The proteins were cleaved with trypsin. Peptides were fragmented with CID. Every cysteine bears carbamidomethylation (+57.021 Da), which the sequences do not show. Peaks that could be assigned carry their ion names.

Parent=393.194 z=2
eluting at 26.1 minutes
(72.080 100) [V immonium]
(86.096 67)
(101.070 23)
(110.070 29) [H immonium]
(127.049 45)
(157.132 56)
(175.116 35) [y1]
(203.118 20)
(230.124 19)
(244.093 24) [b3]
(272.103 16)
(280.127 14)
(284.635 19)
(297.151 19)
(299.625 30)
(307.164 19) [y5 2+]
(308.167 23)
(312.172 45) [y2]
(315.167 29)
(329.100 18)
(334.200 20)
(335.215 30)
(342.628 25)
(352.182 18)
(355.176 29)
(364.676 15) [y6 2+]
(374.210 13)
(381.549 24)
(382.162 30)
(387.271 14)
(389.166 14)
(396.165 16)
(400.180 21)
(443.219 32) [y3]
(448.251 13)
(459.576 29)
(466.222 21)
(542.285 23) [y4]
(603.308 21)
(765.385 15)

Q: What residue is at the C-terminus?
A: Arginine, written R.

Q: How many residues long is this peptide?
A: Its length is 7 residues.

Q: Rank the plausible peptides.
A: GDAVMHR
Match probability: 0.90
Next best: n/a

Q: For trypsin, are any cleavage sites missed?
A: Count: 0.

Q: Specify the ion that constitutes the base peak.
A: Ion: V immonium. m/z: 72.080. Corresponds to the immonium ion of valine.

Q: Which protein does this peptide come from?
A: Extracellular solute-binding protein (rbsB-2, I3R826), residues 331 to 337.

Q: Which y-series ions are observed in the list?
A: y1, y2, y3, y4, y5 and y6.